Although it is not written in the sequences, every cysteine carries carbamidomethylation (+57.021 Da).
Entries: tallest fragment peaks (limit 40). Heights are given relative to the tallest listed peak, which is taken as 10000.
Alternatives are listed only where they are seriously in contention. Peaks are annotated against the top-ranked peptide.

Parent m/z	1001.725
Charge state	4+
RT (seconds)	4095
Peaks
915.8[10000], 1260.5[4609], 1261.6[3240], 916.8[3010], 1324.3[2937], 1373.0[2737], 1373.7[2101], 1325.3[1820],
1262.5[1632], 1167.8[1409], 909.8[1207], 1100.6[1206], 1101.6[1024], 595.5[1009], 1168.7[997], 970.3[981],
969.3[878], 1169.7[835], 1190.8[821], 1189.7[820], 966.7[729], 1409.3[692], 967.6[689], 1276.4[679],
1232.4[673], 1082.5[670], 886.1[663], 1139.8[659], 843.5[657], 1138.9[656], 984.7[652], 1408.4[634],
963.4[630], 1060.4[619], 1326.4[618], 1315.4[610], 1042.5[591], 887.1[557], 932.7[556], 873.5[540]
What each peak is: 595.5 [y10++], 843.5 [b8], 886.1 [y14++], 915.8 [y23+++], 970.3 [b18-H2O++], 1082.5 [b10-H2O], 1100.6 [b10], 1101.6 [b10 isotope], 1167.8 [y19++], 1189.7 [y10], 1190.8 [y30+++ or b21++], 1260.5 [b11], 1261.6 [b11 isotope], 1324.3 [y22++], 1373.0 [y23++], 1408.4 [b24++]
Best match: LGYTTGHIWACPPSEGDDYIFHCHPPDQKIPK[Acetyl]PK (tentative, 50%); alternatively LGYTTGHIWACPPSEGDDYIFHCHPPDQK[Acetyl]IPKPK (tentative, 40%)
Precursor neutral mass: 4002.871 Da

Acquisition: The protease used was trypsin. Measured on LTQ Orbitrap Elite (CID). Fragment masses are of low resolution, good to about 0.5 m/z.